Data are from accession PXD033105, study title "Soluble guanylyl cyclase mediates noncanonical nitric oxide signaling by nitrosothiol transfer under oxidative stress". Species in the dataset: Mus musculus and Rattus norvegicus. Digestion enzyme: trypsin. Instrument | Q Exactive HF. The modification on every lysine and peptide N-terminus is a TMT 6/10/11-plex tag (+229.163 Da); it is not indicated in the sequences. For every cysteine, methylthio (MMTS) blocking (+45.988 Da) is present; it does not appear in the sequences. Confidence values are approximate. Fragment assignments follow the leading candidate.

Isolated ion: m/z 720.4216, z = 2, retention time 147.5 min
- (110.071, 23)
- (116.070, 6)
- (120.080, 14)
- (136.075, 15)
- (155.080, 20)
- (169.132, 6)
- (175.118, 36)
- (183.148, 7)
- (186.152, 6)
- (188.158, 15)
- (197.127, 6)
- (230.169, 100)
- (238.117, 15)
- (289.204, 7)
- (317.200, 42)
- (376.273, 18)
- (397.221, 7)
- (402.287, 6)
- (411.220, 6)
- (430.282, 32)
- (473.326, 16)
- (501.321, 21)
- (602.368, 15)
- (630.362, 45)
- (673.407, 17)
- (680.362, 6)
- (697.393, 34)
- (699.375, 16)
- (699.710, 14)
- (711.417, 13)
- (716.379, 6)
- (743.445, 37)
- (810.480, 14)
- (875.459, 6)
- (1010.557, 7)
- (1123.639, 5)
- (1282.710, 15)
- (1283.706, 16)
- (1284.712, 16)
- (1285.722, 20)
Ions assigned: 155.080 (internal PG) | 175.118 (y1) | 230.169 (cleaved tag) | 289.204 (a1) | 317.200 (b1) | 402.287 (a2) | 411.220 (internal AELP) | 430.282 (b2) | 473.326 (a3) | 501.321 (b3) | 602.368 (a4) | 630.362 (b4) | 680.362 (y7-NH3) | 697.393 (y7) | 711.417 (p-H2O++) | 743.445 (b5) | 810.480 (y8) | 1010.557 (y10) | 1123.639 (y11)
Rank 1: SLAELPGPGTLR
Estimated probability: 99%
Other contenders: none in contention
PTMs: only the fixed ones; Chemical formula: C61[13C]4H111N16[15N]O19; Monoisotopic mass: 1438.8347 Da; Precursor error: -4.2 ppm; Intensity explained: 64%; Bonds covered: 6 of 11; Source protein: Sterol 26-hydroxylase, mitochondrial (Cyp27a1, P17178); Residues: 58-69; Organism: Rattus norvegicus; Neutral mass: 1438.829 Da